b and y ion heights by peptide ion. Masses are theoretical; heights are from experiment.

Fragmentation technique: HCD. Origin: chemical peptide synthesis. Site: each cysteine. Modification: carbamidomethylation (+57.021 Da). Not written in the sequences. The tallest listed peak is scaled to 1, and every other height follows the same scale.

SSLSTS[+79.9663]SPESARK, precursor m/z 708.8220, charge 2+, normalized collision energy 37
147.113 ... 0.08 "y1"
175.071 ... 0.26 "b2"
288.155 ... 0.18 "b3"
303.214 ... 0.07 "y2"
344.193 ... 0.07 "y6(2+)"
374.251 ... 0.10 "y3"
375.187 ... 0.11 "b4"
461.283 ... 0.30 "y4"
521.732 ... 0.02 "y9(2+)"
565.248 ... 0.03 "y10(2+)"
590.326 ... 0.07 "y5"
687.378 ... 1.00 "y6"
774.410 ... 0.05 "y7"
941.409 ... 0.08 "y8"
1042.456 ... 0.09 "y9"
1129.489 ... 0.14 "y10"

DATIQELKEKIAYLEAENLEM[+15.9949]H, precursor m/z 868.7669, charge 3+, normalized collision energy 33
156.077 ... 0.56 "y1"
187.071 ... 0.32 "b2"
288.119 ... 1.00 "b3"
303.112 ... 0.38 "y2"
401.203 ... 0.16 "b4"
432.155 ... 0.18 "y3"
529.262 ... 0.08 "b5"
545.239 ... 0.12 "y4"
578.814 ... 0.02 "b10(2+)"
635.356 ... 0.07 "b11(2+)"
658.304 ... 0.13 "b6"
659.282 ... 0.20 "y5"
668.298 ... 0.01 "y11(2+)"
670.875 ... 0.06 "b12(2+)"
771.388 ... 0.04 "b7"
788.324 ... 0.13 "y6"
808.948 ... 0.02 "b14(2+)"
859.361 ... 0.25 "y7"
873.470 ... 0.02 "b15(2+)"
899.483 ... 0.01 "b8"
917.456 ... 0.02 "y15(2+)"
973.509 ... 0.02 "b17(2+)"
973.998 ... 0.03 "y16(2+)"
988.404 ... 0.20 "y8"
1028.526 ... 0.08 "b9"
1030.531 ... 0.03 "b18(2+)"
1038.520 ... 0.05 "y17(2+)"
1101.488 ... 0.11 "y9"
1156.621 ... 0.05 "b10"
1264.551 ... 0.05 "y10"
1269.705 ... 0.02 "b11"
1335.589 ... 0.04 "y11"
1340.742 ... 0.01 "b12"

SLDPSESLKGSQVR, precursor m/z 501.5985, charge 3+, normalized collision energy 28
175.119 ... 0.02 "y1"
201.123 ... 0.18 "b2"
316.150 ... 0.08 "b3"
502.280 ... 0.05 "y9(2+)"
545.796 ... 0.08 "y10(2+)"
546.299 ... 0.12 "y5"
594.323 ... 1.00 "y11(2+)"
651.836 ... 0.84 "y12(2+)"
674.394 ... 0.05 "y6"
708.378 ... 0.02 "y13(2+)"
787.478 ... 0.02 "y7"
874.510 ... 0.04 "y8"

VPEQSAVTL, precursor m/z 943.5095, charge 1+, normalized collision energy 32
197.128 ... 0.13 "b2"
233.150 ... 0.07 "y2"
326.171 ... 0.12 "b3"
454.230 ... 0.30 "b4"
541.262 ... 0.21 "b5"
612.299 ... 1.00 "b6"
711.367 ... 0.43 "b7"
844.441 ... 0.09 "y8"

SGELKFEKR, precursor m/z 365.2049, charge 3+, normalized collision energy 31
145.061 ... 0.23 "b2"
175.119 ... 0.31 "y1"
274.103 ... 0.08 "b3"
290.166 ... 0.07 "y4(2+)"
303.214 ... 0.45 "y2"
354.214 ... 0.31 "y5(2+)"
410.756 ... 0.52 "y6(2+)"
432.257 ... 0.26 "y3"
475.277 ... 0.14 "y7(2+)"
503.788 ... 0.87 "y8(2+)"
579.325 ... 1.00 "y4"
707.420 ... 0.40 "y5"
820.504 ... 0.13 "y6"

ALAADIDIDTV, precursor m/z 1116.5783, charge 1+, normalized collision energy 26
256.166 ... 0.09 "b3"
327.203 ... 0.09 "b4"
442.230 ... 0.64 "b5"
555.314 ... 0.52 "b6"
670.341 ... 1.00 "b7"
783.425 ... 0.48 "b8"
898.452 ... 0.22 "b9"
999.499 ... 0.20 "b10"

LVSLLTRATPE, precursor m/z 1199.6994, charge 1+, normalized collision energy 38
148.060 ... 0.02 "y1"
213.160 ... 0.61 "b2"
245.113 ... 0.52 "y2"
300.192 ... 1.00 "b3"
346.161 ... 0.10 "y3"
413.276 ... 0.38 "b4"
526.360 ... 0.14 "b5"
573.299 ... 0.12 "y5"
627.408 ... 0.06 "b6"
674.347 ... 0.08 "y6"
783.509 ... 0.41 "b7"
787.431 ... 0.06 "y7"
854.546 ... 0.06 "b8"
900.515 ... 0.05 "y8"
955.594 ... 0.09 "b9"
987.547 ... 0.04 "y9"
1052.646 ... 0.05 "b10"
1086.615 ... 0.02 "y10"

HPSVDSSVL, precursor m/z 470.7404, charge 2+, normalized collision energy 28
132.102 ... 0.94 "y1"
231.170 ... 0.17 "y2"
235.119 ... 0.39 "b2"
268.627 ... 0.04 "b5(2+)"
421.219 ... 0.06 "b4"
536.246 ... 0.10 "b5"
623.278 ... 0.12 "b6"
710.310 ... 1.00 "b7"
809.379 ... 0.59 "b8"

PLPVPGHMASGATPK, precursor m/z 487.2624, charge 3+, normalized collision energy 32
147.113 ... 0.03 "y1"
211.144 ... 0.21 "b2"
244.166 ... 0.21 "y2"
345.213 ... 0.03 "y3"
450.224 ... 0.21 "y9(2+)"
473.272 ... 0.02 "y5"
478.735 ... 0.07 "y10(2+)"
527.261 ... 1.00 "y11(2+)"
560.304 ... 0.06 "y6"
576.795 ... 0.06 "y12(2+)"
625.322 ... 0.05 "y13(2+)"
631.341 ... 0.14 "y7"
681.864 ... 0.01 "y14(2+)"
762.381 ... 0.14 "y8"
899.440 ... 0.03 "y9"
956.462 ... 0.04 "y10"
1053.515 ... 0.23 "y11"

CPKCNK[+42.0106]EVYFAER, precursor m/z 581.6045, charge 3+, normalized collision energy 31
175.119 ... 0.14 "y1"
304.162 ... 0.01 "y2"
375.199 ... 0.17 "y3"
415.686 ... 0.19 "b6(2+)"
480.207 ... 0.32 "b7(2+)"
522.267 ... 0.58 "y4"
529.742 ... 0.06 "b8(2+)"
546.216 ... 0.02 "b4"
660.259 ... 0.14 "b5"
685.330 ... 1.00 "y5"
784.399 ... 0.52 "y6"
791.888 ... 0.06 "y12(2+)"
830.365 ... 0.07 "b6"
913.441 ... 0.23 "y7"
959.407 ... 0.16 "b7"
1058.476 ... 0.03 "b8"

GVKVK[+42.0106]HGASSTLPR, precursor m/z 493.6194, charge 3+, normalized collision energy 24
157.097 ... 0.18 "b2"
175.119 ... 0.02 "y1"
272.172 ... 0.07 "y2"
330.687 ... 0.04 "y6(2+)"
346.216 ... 0.48 "b6(2+)"
374.727 ... 0.25 "b7(2+)"
384.261 ... 0.05 "b4"
385.256 ... 0.08 "y3"
410.245 ... 0.40 "b8(2+)"
453.761 ... 0.17 "b9(2+)"
463.246 ... 0.22 "y9(2+)"
486.303 ... 0.18 "y4"
497.277 ... 0.08 "b10(2+)"
547.801 ... 0.05 "b11(2+)"
548.299 ... 0.24 "y10(2+)"
554.366 ... 0.08 "b5"
573.336 ... 0.23 "y5"
597.833 ... 0.57 "y11(2+)"
604.343 ... 0.06 "b12(2+)"
652.870 ... 0.05 "b13(2+)"
660.367 ... 0.55 "y6"
661.881 ... 1.00 "y12(2+)"
691.425 ... 0.11 "b6"
731.405 ... 0.16 "y7"
788.426 ... 0.41 "y8"
819.484 ... 0.02 "b8"
925.485 ... 0.03 "y9"

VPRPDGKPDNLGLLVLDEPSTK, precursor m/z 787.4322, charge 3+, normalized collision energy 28
147.113 ... 0.10 "y1"
248.160 ... 0.13 "y2"
335.193 ... 0.03 "y3"
353.230 ... 0.18 "b3"
432.245 ... 1.00 "y4"
481.756 ... 0.26 "b9(2+)"
538.778 ... 0.13 "b10(2+)"
561.288 ... 0.38 "y5"
565.309 ... 0.36 "b5"
586.332 ... 0.10 "y11(2+)"
595.320 ... 0.41 "b11(2+)"
622.331 ... 0.08 "b6"
623.831 ... 0.21 "b12(2+)"
676.315 ... 0.36 "y6"
680.373 ... 0.64 "b13(2+)"
736.915 ... 0.56 "b14(2+)"
750.426 ... 0.41 "b7"
786.449 ... 0.38 "b15(2+)"
789.399 ... 0.77 "y7"
805.935 ... 0.08 "y15(2+)"
842.991 ... 0.10 "b16(2+)"
888.467 ... 0.90 "y8"
898.494 ... 0.05 "y17(2+)"
900.504 ... 0.23 "b17(2+)"
962.505 ... 0.10 "b9"
965.026 ... 0.18 "b18(2+)"
1001.551 ... 0.69 "y9"
1004.534 ... 0.05 "y19(2+)"
1076.548 ... 0.05 "b10"
1114.635 ... 0.18 "y10"
1171.657 ... 0.59 "y11"
1189.632 ... 0.05 "b11"
1284.741 ... 0.05 "y12"
1359.738 ... 0.05 "b13"
1398.784 ... 0.05 "y13"

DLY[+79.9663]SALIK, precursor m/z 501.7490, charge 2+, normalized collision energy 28
147.113 ... 0.29 "y1"
229.118 ... 0.21 "b2"
260.197 ... 0.27 "y2"
373.281 ... 0.08 "y3"
444.236 ... 0.17 "y7(2+)"
444.318 ... 0.06 "y4"
472.148 ... 0.09 "b3"
531.350 ... 0.32 "y5"
630.217 ... 0.08 "b5"
774.380 ... 1.00 "y6"